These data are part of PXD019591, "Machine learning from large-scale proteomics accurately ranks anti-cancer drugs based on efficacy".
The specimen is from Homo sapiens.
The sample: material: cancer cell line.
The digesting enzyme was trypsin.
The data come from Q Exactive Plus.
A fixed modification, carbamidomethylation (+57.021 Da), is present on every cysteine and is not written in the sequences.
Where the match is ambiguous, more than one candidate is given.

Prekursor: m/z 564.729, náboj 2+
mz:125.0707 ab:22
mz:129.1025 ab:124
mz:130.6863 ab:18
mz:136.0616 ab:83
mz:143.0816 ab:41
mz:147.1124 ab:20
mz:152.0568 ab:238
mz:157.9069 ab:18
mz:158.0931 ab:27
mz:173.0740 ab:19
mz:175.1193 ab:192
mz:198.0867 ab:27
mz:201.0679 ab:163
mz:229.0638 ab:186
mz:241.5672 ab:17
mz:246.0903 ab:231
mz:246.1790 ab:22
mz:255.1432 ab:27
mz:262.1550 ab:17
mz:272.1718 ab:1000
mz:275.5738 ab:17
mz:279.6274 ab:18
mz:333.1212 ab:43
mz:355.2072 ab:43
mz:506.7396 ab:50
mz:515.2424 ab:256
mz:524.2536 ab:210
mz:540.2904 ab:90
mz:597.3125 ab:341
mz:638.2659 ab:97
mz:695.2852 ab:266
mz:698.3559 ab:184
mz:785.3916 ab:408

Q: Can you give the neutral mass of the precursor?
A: 1127.443 Da, i.e. (m/z − 1.00728) × 2.

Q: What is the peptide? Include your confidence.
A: MNSTGGQT(ph)PR
Certainty: almost certain

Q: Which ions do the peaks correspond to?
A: 175.1193: y1 +R, 272.1718: y2 +P, 638.2659: y5 +GQT(ph), 695.2852: y6 +G, 246.0903: b2 +MN, 333.1212: b3 +S, 158.0931: y1-17, 255.1432: y2-17, 355.2072: y3-98, 540.2904: y5-98, 597.3125: y6-98, 698.3559: y7-98, 785.3916: y8-98, 229.0638: b2-17

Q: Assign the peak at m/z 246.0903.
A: The ion b2 gives the peak at m/z 246.0903; it corresponds to the first 2 residues (MN), charge 1+.